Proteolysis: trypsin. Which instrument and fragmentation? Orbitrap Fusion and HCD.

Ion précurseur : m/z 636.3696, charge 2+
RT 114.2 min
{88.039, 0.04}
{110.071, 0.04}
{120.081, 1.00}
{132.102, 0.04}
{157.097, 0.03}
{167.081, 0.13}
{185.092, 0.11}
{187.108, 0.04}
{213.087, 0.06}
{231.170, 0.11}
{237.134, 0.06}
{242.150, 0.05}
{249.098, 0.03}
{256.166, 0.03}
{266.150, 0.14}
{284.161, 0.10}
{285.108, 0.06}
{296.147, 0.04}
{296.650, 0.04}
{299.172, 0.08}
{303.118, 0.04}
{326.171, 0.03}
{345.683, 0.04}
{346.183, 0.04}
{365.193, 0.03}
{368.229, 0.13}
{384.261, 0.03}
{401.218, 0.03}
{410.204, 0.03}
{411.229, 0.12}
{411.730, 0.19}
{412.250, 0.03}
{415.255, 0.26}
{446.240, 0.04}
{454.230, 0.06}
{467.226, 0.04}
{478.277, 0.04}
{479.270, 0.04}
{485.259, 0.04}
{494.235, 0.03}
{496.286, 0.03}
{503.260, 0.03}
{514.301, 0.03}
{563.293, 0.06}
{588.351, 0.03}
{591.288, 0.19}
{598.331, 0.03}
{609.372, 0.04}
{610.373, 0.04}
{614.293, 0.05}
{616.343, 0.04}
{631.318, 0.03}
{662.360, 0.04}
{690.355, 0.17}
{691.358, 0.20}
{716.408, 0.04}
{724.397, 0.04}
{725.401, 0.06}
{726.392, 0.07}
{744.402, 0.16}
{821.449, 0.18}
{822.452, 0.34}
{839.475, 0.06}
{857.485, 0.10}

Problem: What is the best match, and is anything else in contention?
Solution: IQGIGAGFIPSVL
Match confidence: 0.99
Not ruled out: none in contention

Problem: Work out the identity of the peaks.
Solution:
imm. F: 120.081
y1: 132.102
y2: 231.170
b2: 242.150
int(PSV-H2O): 266.150
int(PSV): 284.161
b3: 299.172
y4: 415.255
a8: 716.408
b8-H2O: 726.392
b8: 744.402
b9-H2O: 839.475
b9: 857.485